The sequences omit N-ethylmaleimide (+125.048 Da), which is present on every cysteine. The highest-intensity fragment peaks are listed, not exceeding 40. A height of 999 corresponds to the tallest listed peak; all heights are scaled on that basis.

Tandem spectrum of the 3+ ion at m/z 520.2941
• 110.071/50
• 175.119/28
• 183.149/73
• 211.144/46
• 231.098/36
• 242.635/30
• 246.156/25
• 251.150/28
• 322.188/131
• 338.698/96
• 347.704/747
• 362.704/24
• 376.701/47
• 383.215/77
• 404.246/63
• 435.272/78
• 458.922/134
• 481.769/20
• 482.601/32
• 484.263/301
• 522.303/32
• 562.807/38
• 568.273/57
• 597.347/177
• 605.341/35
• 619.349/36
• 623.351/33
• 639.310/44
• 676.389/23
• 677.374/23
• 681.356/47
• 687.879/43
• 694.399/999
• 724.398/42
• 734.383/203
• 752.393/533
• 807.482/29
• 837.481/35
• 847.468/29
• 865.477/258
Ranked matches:
1. IAHLSTEIPLTHAR (prob. 0.99)
PTMs: none
Calculated monoisotopic mass: 1557.8627 Da
Precursor mass error: -1.4 ppm
Share of listed intensity explained: 96%
Bonds covered: 13 of 13
Measured neutral mass: 1557.860 Da
Order not fixed by the main ion series: none
What each peak is: 175.119 y1 +R, 246.156 y2 +A, 383.215 y3 +H, 484.263 y4 +T, 242.635 y4^2+, 597.347 y5 +L, 694.399 y6 +P, 347.704 y6^2+, 807.482 y7 +I, 404.246 y7^2+, 562.807 y10^2+ +STE, 619.349 y11^2+ +L, 687.879 y12^2+ +H, 458.922 y12^3+, 482.601 y13^3+ +A, 322.188 b3 +IAH, 435.272 b4 +L, 522.303 b5 +S, 623.351 b6 +T, 752.393 b7 +E, 376.701 b7^2+, 865.477 b8 +I, 481.769 b9^2+ +P, 676.389 y6-H2O, 677.374 y6-NH3, 338.698 y6-H2O^2+, 605.341 b6-H2O, 734.383 b7-H2O, 847.468 b8-H2O, 724.398 a7, 837.481 a8, 183.149 internal-IP-CO, 211.144 internal-IP, 231.098 internal-TE, 251.150 internal-HL, 110.071 imm(H)

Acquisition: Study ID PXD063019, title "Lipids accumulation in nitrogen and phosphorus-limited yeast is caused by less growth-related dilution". Species listed for the study: Yarrowia lipolytica and Rhodotorula toruloides. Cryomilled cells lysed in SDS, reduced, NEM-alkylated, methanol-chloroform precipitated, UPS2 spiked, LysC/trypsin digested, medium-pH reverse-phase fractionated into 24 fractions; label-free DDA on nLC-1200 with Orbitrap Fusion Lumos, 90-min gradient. Conditions of this sample: strain: IFO0880; material: cells; method: label-free data-dependent acquisition, Orbitrap Fusion Lumos. Proteins were cut into peptides with trypsin. Peptides were fragmented with HCD.